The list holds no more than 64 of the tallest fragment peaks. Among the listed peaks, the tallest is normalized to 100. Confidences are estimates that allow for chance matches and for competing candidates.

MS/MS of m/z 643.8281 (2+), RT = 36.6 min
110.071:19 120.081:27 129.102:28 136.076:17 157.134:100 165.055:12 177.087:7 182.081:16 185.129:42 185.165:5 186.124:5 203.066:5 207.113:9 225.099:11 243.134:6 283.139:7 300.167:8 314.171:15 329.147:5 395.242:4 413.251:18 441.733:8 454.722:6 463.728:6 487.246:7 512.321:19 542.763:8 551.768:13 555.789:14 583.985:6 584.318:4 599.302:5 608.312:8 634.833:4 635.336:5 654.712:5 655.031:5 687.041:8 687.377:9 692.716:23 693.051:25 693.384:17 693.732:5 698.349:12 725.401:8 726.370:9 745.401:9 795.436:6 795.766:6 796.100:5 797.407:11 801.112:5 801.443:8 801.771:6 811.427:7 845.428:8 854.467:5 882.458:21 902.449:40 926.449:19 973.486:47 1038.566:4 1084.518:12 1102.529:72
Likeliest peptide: AIEAGFRHIDSA (prob. 0.99)
Modifications: none
Molecular formula: C56H87N17O18
Calculated monoisotopic mass: 1285.6415 Da
Precursor mass error: +0.1 ppm
Intensity explained: 56%
Residues whose order the peaks leave open: F6-R7, I9-D10
Peak assignments: H immonium = 110.07, F immonium = 120.08, a2+ = 157.13, y2+ = 177.09, b2+ = 185.13, internal DS = 203.07, internal IE = 243.13, b3+ = 314.17, b8++ = 441.73, y9++ = 487.25, y10-H2O++ = 542.76, y10++ = 551.77, b10++ = 555.79, b11++ = 599.30, y11++ = 608.31, b7+ = 745.40, y7+ = 845.43, a8+ = 854.47, b8+ = 882.46, y8+ = 902.45, y9+ = 973.49, y10-H2O+ = 1084.52, y10+ = 1102.53

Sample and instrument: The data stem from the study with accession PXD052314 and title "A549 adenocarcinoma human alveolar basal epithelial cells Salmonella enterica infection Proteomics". The study covers Escherichia coli and Homo sapiens. The sample: strain: A549; material: cells. These are peptides measured without any protease digest. MS/MS on Orbitrap Exploris 480, fragmentation by HCD.